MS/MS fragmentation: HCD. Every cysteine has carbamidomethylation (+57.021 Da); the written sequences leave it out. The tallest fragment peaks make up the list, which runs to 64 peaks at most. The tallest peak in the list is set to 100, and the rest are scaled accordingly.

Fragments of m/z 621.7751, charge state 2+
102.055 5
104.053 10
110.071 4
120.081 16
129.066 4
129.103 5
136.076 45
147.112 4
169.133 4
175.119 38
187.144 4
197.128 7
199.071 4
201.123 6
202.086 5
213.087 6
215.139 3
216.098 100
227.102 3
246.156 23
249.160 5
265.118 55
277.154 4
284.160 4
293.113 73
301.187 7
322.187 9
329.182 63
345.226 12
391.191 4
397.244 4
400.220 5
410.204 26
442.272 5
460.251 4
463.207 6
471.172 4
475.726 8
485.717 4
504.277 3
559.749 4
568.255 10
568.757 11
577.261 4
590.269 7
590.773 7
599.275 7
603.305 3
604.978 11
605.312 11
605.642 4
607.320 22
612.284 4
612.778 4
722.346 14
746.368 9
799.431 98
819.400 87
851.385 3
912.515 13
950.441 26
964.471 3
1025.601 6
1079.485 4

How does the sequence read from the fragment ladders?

The neutral mass of the precursor (m/z 621.7751, 2+) is 1241.536 Da.

y series, read from the C-terminus, beginning at water plus a proton (19.018):
y1 175.119: +156.101 = R
y2 246.156: +71.037 = A
y3 345.226: +99.070 = V
y4 460.251: +115.025 = D
y5 607.320: +147.069 = F
y6 722.346: +115.026 = D
y7 819.400: +97.054 = P
y8 950.441: +131.041 = M
y9 1079.485: +129.044 = E
Gap between the last y ion and the whole peptide (MH+): 163.06 = Y

The sequence assigned to this spectrum is YEMPDFDVAR, and its computed mass is 1241.539 Da.

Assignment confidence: high, 99%
Ions assigned:
| m/z | ion |
|---|---|
| 102.055 | immonium E |
| 104.053 | immonium M |
| 120.081 | immonium F |
| 136.076 | immonium Y |
| 175.119 | y1 |
| 213.087 | internal PD |
| 246.156 | y2 |
| 265.118 | a2 |
| 293.113 | b2 |
| 345.226 | y3 |
| 410.204 | y7^2 |
| 460.251 | y4 |
| 475.726 | y8^2 |
| 607.320 | y5 |
| 612.778 | parent-H2O^2 |
| 722.346 | y6 |
| 819.400 | y7 |
| 950.441 | y8 |
| 1079.485 | y9 |
Likely interfering peptide: TNIIPVLEDAR, 2+, precursor 620.85. Ions: b2 216.098, b3 329.182, y5 603.305, y7 799.431, y8 912.515, y9 1025.601